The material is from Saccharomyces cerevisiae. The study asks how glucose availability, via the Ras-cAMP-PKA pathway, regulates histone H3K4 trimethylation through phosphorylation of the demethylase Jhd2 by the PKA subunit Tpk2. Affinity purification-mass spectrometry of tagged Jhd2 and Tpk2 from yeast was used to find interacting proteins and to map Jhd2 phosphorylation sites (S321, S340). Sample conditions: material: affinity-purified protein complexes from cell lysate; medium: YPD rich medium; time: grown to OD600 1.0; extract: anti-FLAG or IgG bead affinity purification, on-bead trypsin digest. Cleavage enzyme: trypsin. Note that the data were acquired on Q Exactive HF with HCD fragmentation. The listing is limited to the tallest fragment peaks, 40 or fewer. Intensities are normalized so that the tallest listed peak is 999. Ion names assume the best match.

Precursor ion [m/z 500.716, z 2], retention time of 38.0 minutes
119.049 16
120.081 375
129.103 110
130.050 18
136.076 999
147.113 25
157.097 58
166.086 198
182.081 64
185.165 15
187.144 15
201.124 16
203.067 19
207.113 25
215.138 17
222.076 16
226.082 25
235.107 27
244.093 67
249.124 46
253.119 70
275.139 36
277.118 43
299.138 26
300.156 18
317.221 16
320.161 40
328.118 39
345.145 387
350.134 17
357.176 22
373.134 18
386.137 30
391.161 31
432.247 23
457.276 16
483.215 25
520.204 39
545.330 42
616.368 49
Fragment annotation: 120.081 -> F immonium, 166.086 -> y1, 253.119 -> y2, 249.124 -> a2, 277.118 -> b2, 520.204 -> b4, 391.161 -> b3, 235.107 -> y2-H2O, 357.176 -> internal-NEL, 373.134 -> internal-ENE, 350.134 -> y3-H2O
Candidate sequences:
1. FENELDSF (confidence 0.98)
Modifications: none; Molecular formula: C45H61N9O17; Calculated mass: 999.4185 Da; Explained intensity: 28%; Bonds covered: 5 of 7; Protein match: UTP--glucose-1-phosphate uridylyltransferase (UGP1, P32861); Protein's organism: Saccharomyces cerevisiae; Neutral mass: 999.417 Da; Cleavage: one end was not made by the enzyme